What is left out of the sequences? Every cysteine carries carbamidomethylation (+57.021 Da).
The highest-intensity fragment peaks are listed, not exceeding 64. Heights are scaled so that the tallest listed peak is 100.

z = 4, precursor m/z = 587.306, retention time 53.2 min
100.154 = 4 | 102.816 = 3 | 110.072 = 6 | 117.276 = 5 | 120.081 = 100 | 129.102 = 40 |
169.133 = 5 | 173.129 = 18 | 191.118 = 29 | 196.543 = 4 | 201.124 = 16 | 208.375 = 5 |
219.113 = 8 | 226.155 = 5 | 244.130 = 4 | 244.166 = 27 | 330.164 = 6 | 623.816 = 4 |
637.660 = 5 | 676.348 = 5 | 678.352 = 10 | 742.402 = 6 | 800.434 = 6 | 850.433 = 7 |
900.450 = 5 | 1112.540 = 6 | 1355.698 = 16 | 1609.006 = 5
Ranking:
  FATVEVTDKPVDEALREAMPK (prob. 90%)
Molecular formula: C103H168N26O34S
Bond coverage: 6 of 20
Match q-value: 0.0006
Measured neutral mass: 2345.195 Da
Order not shown by the fragments: F1-A2, V4-V6, T7-D8, P10-M19, P20-K21
Marked peaks: y2 at 244.166 | y12 at 1355.698 | y12 2+ at 678.352 | y13 2+ at 742.402 | y15 2+ at 850.433 | y18 3+ at 676.348 | b2 at 219.113 | y1-H2O at 129.102 | y2-H2O at 226.155 | a2 at 191.118 | internal TV-CO at 173.129 | internal TV at 201.124 | internal DK at 244.130 | internal TVE at 330.164 | F immonium at 120.081

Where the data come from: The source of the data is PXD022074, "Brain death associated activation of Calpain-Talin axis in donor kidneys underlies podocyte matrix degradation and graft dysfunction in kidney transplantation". The sample comes from Homo sapiens. Sample conditions: run type: fraction series; material: kidney cortex biopsy, pooled; fraction: gel slice 20. The proteins were cleaved with trypsin. Measurements were performed with Q Exactive HF as the instrument.